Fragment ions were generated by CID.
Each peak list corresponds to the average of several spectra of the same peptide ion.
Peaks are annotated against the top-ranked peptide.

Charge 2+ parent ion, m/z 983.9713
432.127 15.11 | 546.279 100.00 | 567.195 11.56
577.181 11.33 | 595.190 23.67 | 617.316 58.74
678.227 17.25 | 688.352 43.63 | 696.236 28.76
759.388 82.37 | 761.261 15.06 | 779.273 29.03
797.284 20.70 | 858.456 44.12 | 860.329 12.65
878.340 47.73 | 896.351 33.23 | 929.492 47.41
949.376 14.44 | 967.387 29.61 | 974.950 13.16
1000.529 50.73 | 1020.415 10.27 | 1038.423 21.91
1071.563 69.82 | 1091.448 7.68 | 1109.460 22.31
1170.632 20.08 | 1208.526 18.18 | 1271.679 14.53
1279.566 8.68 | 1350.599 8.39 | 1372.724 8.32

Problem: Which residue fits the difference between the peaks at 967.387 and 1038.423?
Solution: Gap of 71.036 observed, consistent with residue mass 71.037 for alanine (A).

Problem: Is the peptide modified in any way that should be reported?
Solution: The answer is no.

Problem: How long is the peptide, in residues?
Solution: A total of 21 residues.

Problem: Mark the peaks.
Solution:
- 546.279: y5
- 617.316: y6 +A
- 688.352: y7 +A
- 759.388: y8 +A
- 858.456: y9 +V
- 929.492: y10 +A
- 1000.529: y11 +A
- 1071.563: y12 +A
- 1170.632: y13 +V
- 1271.679: y14 +T
- 1372.724: y15 +T
- 432.127: b5
- 595.190: b6 +Y
- 696.236: b7 +T
- 797.284: b8 +T
- 896.351: b9 +V
- 967.387: b10 +A
- 1038.423: b11 +A
- 1109.460: b12 +A
- 1208.526: b13 +V
- 1279.566: b14 +A
- 1350.599: b15 +A
- 577.181: b6-H2O
- 678.227: b7-H2O
- 779.273: b8-H2O
- 878.340: b9-H2O
- 949.376: b10-H2O
- 1020.415: b11-H2O
- 1091.448: b12-H2O
- 567.195: a6
- 974.950: parent-H2O++

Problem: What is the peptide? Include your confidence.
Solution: DGSGDYTTVAAAVAAAPTNSK (prob. 0.99)